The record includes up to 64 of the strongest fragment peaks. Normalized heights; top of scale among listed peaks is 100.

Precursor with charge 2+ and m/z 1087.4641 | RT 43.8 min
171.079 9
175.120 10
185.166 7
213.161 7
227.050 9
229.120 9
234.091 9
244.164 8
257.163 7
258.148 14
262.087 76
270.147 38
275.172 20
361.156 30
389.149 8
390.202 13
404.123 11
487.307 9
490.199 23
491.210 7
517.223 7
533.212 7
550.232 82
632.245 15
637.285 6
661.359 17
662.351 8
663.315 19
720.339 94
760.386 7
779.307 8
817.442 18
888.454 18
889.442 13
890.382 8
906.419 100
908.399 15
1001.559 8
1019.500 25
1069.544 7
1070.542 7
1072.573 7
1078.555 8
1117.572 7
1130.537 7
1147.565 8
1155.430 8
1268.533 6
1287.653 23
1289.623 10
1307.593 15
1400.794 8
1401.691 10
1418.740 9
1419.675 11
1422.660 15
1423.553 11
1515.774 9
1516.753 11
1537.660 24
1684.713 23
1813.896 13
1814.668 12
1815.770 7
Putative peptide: TC(cam)VEFDDC(cam)QIWGIC(cam)DQK
P(correct): 0.99
Alternative assignments: nothing close
Chemical formula: C91H136N24O32S3
Mass error: +10.2 ppm
Backbone bonds with an ion: 13 of 16
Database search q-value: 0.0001
Source protein: Low-density lipoprotein receptor-related protein 2 (LRP2, P98164)
Location: 345-361
Observed mass: 2172.914 Da
Stretches of unproven order: T1-C2, Q16-K17
Peak labels: 275.172 = y2, 390.202 = y3, 550.232 = y4, 663.315 = y5, 720.339 = y6, 906.419 = y7, 1019.500 = y8, 1147.565 = y9, 1307.593 = y10, 1537.660 = y12, 1684.713 = y13, 262.087 = b2, 361.156 = b3, 490.199 = b4, 257.163 = y2-H2O, 258.148 = y2-NH3, 1130.537 = y9-NH3, 234.091 = a2, 229.120 = internal-VE, 389.149 = internal-C(cam)VE, 404.123 = internal-DC(cam)Q, 517.223 = internal-WGIC(cam)

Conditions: The material is from Homo sapiens. Sample conditions: material: kidney biopsy, formalin-fixed paraffin-embedded; clinical group: focal segmental glomerulosclerosis (children). Protease for the digest: trypsin. MS2 spectra: HCD, acquired on Q Exactive HF.